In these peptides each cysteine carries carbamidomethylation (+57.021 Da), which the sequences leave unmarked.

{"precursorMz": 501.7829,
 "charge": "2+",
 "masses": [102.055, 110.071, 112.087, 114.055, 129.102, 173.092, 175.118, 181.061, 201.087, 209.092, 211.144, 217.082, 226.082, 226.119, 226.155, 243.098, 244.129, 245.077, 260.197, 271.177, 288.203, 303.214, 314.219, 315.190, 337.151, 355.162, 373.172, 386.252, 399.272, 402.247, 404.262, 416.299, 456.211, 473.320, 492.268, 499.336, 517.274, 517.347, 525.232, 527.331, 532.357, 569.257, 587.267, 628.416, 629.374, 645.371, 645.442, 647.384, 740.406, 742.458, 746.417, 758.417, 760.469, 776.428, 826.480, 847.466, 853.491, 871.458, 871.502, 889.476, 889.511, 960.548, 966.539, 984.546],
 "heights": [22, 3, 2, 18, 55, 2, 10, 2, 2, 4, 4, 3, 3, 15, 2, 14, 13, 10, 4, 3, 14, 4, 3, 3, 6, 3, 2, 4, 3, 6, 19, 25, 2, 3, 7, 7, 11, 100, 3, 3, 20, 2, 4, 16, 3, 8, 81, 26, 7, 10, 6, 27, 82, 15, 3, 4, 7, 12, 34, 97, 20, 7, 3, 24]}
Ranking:
- (+42.01)-AEDKTKRL, 99%
Chemical formula: C42H75N13O15
Error: +0.7 ppm
Intensity explained: 54%
Protein match: Mitochondrial dicarboxylate carrier (slc-25a10, G5EE96)
Residues: 2-9
Neutral mass: 1001.551 Da
Fragment matches: {"y2+": 288.203, "y3+": 416.299, "y4+": 517.347, "y5+": 645.442, "y6+": 760.469, "y7+": 889.511, "b1+": 114.055, "b2+": 243.098, "b5+": 587.267, "b7+": 871.458, "y2-NH3+": 271.177, "y3-NH3+": 399.272, "y4-H2O+": 499.336, "y5-NH3+": 628.416, "y5-H2O++": 314.219, "y6-H2O+": 742.458, "y7-H2O+": 871.502, "b5-H2O+": 569.257, "internal ED-CO": 217.082, "internal DK": 244.129, "internal ED": 245.077, "internal EDK-H2O": 355.162, "internal EDK": 373.172, "internal TKR": 386.252, "imm(E)": 102.055, "imm(R-NH3)": 112.087}

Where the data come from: Sample species: Caenorhabditis elegans. The sample: strain: syp-4::ha(ie29); gfp::cosa-1(meIs8); genotype: HA-tagged SYP-4, GFP-tagged COSA-1; material: meiotic nuclei from germline; time: young adult (48 hours after L1); medium: peptone-enriched nematode growth medium with E. coli OP50; treatment: bait: anti-HA antibody (SYP-4::HA); extract: anti-HA immunoprecipitation, in-gel digestion. The proteins had been digested by chymotrypsin.